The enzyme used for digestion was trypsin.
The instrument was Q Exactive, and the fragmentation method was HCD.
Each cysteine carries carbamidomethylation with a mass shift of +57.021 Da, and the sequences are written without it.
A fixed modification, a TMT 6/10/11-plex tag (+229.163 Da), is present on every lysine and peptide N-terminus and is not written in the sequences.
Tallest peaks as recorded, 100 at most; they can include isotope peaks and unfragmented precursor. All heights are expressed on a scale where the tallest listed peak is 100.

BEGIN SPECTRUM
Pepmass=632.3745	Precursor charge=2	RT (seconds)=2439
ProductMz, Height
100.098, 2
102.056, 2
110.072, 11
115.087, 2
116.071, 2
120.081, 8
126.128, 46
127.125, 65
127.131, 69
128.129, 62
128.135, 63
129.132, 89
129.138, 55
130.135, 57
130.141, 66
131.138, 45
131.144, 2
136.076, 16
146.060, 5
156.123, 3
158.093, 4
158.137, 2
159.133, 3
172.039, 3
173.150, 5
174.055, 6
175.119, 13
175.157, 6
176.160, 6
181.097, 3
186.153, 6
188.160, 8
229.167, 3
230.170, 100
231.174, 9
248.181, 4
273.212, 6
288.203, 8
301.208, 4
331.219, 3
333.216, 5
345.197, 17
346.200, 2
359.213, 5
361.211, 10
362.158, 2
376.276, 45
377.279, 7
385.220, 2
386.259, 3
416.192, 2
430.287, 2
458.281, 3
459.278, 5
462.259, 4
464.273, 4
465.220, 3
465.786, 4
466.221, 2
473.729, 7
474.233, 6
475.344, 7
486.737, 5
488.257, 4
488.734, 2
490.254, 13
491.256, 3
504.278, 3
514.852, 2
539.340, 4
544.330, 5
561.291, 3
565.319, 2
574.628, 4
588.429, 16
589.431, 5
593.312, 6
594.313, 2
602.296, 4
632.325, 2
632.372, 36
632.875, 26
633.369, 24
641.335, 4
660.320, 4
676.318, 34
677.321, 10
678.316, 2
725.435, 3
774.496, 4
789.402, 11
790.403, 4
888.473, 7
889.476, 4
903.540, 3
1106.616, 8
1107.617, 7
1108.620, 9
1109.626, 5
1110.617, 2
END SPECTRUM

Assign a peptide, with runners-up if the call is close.
MEADLVK
How sure: 99%

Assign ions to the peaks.
Imm-E: 102.056
reporter ion: 126.128
reporter ion: 127.125
reporter ion: 127.131
reporter ion: 128.129
reporter ion: 128.135
reporter ion: 129.132
reporter ion: 129.138
reporter ion: 130.135
reporter ion: 130.141
reporter ion: 131.138
reporter ion: 131.144
tag ion: 230.170
tag ion 13C: 231.174
a1: 333.216
b1: 361.211
y1: 376.276
y1 13C: 377.279
a2: 462.259
y2: 475.344
b2: 490.254
b2 13C: 491.256
b3: 561.291
y3: 588.429
y3 13C: 589.431
parent(2+): 632.372
parent(2+) 13C: 632.875
b4: 676.318
b4 13C: 677.321
y5: 774.496
b5: 789.402
b5 13C: 790.403
b6: 888.473
b6 13C: 889.476
y6: 903.540

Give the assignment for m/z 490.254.
The peak at m/z 490.254 is the ion b2, which here means the first 2 residues (ME), charge 1+.

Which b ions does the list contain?
b1, b2, b3, b4, b5 and b6.